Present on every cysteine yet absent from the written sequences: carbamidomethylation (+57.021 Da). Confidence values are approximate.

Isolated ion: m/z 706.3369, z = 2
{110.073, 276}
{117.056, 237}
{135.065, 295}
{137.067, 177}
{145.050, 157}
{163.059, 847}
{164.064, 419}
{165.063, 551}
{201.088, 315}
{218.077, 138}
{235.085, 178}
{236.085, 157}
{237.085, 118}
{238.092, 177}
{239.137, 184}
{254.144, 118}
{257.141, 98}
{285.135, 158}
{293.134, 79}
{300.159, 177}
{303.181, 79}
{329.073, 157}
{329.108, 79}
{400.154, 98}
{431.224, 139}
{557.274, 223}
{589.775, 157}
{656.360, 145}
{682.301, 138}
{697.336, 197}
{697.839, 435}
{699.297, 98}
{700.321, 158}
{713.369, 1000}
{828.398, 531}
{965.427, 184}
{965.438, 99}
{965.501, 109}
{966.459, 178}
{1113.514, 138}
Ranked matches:
- EAVFHDGPQQQR, 99%
PTMs: none
Chemical formula: C60H90N20O20
Calculated mass: 1410.6640 Da
Mass error: -3.4 ppm
Explained intensity: 36%
Precursor neutral mass: 1410.659 Da
Cleavage: one end was not made by the enzyme
Order not fixed by the main ion series: E1-A2, P8-Q10, Q11-R12
Peaks accounted for:
- imm. H, 110.073
- b2, 201.088
- b3, 300.159
- y2, 303.181
- y5, 656.360
- precursor-18^2, 697.336
- precursor-17^2, 697.839
- b6, 699.297
- y6, 713.369
- y7, 828.398
- y8, 965.438

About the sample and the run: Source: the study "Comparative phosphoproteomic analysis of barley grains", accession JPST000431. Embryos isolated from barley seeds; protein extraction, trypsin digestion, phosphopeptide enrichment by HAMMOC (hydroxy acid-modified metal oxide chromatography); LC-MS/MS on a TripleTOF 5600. Conditions of this sample: organism: Hordeum vulgare; material: seed embryo; extract: phosphopeptide enrichment (HAMMOC). Protease for the digest: trypsin. These spectra were measured on TripleTOF 5600.